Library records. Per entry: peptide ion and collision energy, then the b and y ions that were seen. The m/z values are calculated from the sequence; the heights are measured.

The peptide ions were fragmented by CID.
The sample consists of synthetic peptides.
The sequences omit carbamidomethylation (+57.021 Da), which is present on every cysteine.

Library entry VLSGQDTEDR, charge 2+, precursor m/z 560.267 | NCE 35
[1020.459, 2] y9
[945.416, 2] b9
[907.375, 100] y8
[830.389, 2] b8
[820.343, 16] y7
[763.322, 6] y6
[701.346, 1] b7
[635.263, 15] y5
[600.299, 3] b6
[520.236, 7] y4
[510.733, 13] y9²⁺
[485.272, 4] b5
[454.191, 26] y8²⁺
[419.188, 3] y3
[410.675, 1] y7²⁺
[382.164, 2] y6²⁺
[357.213, 1] b4
[318.135, 1] y5²⁺
[300.192, 5] b3
[290.146, 5] y2
[213.160, 19] b2
[175.119, 1] y1

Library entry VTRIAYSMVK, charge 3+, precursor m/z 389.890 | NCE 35
[922.482, 1] b8
[811.438, 1] y7
[791.441, 1] b7
[704.409, 3] b6
[698.354, 2] y6
[627.317, 22] y5
[541.346, 16] b5
[534.797, 100] y9²⁺
[511.279, 4] b9²⁺
[484.273, 27] y8²⁺
[470.309, 6] b4
[464.254, 30] y4
[406.223, 1] y7²⁺
[396.224, 1] b7²⁺
[377.222, 11] y3
[357.224, 4] b3
[352.708, 9] b6²⁺
[349.681, 2] y6²⁺
[314.162, 15] y5²⁺
[271.176, 9] b5²⁺
[246.181, 3] y2
[232.631, 5] y4²⁺
[201.123, 6] b2
[189.114, 1] y3²⁺
[179.116, 1] b3²⁺
[147.113, 4] y1

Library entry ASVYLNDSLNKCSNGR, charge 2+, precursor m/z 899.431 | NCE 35
[1639.786, 1] y14
[1623.743, 1] b15
[1566.722, 2] b14
[1540.717, 4] y13
[1377.654, 20] y12
[1365.647, 10] b12
[1264.570, 51] y11
[1205.616, 3] b11
[1150.527, 35] y10
[1077.521, 6] b10
[1035.500, 84] y9
[963.478, 2] b9
[948.468, 21] y8
[850.394, 10] b8
[835.384, 100] y7
[820.396, 32] y14²⁺
[812.375, 7] b15²⁺
[783.865, 8] b14²⁺
[770.862, 56] y13²⁺
[763.362, 14] b7
[726.843, 2] b13²⁺
[721.341, 33] y6
[689.331, 28] y12²⁺
[683.327, 6] b12²⁺
[648.335, 3] b6
[632.789, 16] y11²⁺
[603.312, 2] b11²⁺
[593.246, 39] y5
[534.292, 2] b5
[518.254, 7] y9²⁺
[433.215, 10] y4
[421.208, 7] b4
[346.183, 3] y3
[258.145, 1] b3

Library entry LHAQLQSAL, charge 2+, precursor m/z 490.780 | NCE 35
[867.468, 1] y8
[849.458, 37] b8
[778.421, 16] b7
[730.409, 2] y7
[691.389, 51] b6
[659.372, 1] y6
[563.330, 16] b5
[531.314, 9] y5
[450.246, 11] b4
[434.238, 1] y8²⁺
[425.233, 100] b8²⁺
[418.230, 14] y4
[389.714, 8] b7²⁺
[346.198, 3] b6²⁺
[322.187, 2] b3
[290.171, 18] y3
[282.169, 1] b5²⁺
[251.150, 2] b2
[225.627, 1] b4²⁺
[203.139, 8] y2

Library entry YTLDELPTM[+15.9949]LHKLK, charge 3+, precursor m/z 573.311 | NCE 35
[1340.724, 1] y11
[1330.635, 1] b11
[1225.697, 1] y10
[1193.576, 1] b10
[1096.655, 1] y9
[1080.492, 1] b9
[983.571, 7] y8
[933.456, 2] b8
[886.518, 1] y7
[832.409, 1] b7
[786.411, 9] b13²⁺
[785.470, 3] y6
[777.932, 100] y13²⁺
[735.356, 4] b6
[670.866, 78] y11²⁺
[665.821, 1] b11²⁺
[622.272, 3] b5
[613.352, 45] y10²⁺
[548.831, 21] y9²⁺
[525.351, 2] y4
[493.229, 10] b4
[492.289, 36] y8²⁺
[393.239, 1] y6²⁺
[388.292, 3] y3
[378.202, 1] b3
[265.118, 48] b2
[263.179, 1] y4²⁺
[260.197, 2] y2

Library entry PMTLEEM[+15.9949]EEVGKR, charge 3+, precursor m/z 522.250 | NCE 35
[1262.528, 1] b11
[1235.594, 1] y10
[1205.506, 1] b10
[1122.510, 1] y9
[1106.438, 1] b9
[993.467, 1] y8
[977.395, 1] b8
[864.424, 1] y7
[848.353, 1] b7
[734.345, 29] y12²⁺
[717.389, 4] y6
[701.317, 3] b6
[695.815, 4] b12²⁺
[668.824, 100] y11²⁺
[618.300, 13] y10²⁺
[588.346, 4] y5
[572.275, 4] b5
[561.758, 9] y9²⁺
[497.237, 7] y8²⁺
[459.304, 7] y4
[443.232, 3] b4
[432.716, 5] y7²⁺
[360.235, 7] y3
[359.198, 2] y6²⁺
[330.148, 4] b3
[303.214, 1] y2
[294.677, 1] y5²⁺
[230.156, 2] y4²⁺
[229.101, 8] b2
[175.119, 3] y1

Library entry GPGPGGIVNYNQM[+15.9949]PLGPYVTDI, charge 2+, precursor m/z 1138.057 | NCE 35
[1966.958, 1] y18
[1927.937, 2] b19
[1909.936, 1] y17
[1852.915, 1] y16
[1828.869, 4] b18
[1739.831, 3] y15
[1665.805, 1] b17
[1640.762, 16] y14
[1568.753, 27] b16
[1526.720, 6] y13
[1511.731, 72] b15
[1398.647, 1] b14
[1363.656, 22] y12
[1301.594, 85] b13
[1249.613, 7] y11
[1154.559, 9] b12
[1121.555, 17] y10
[1026.500, 6] b11
[974.519, 100] y9
[912.457, 15] b10
[877.467, 3] y8
[764.383, 46] y7
[749.394, 3] b9
[707.361, 18] y6
[635.351, 15] b8
[610.308, 1] y5
[536.283, 2] b7
[447.245, 2] y4
[423.199, 1] b6
[366.177, 1] b5
[348.177, 1] y3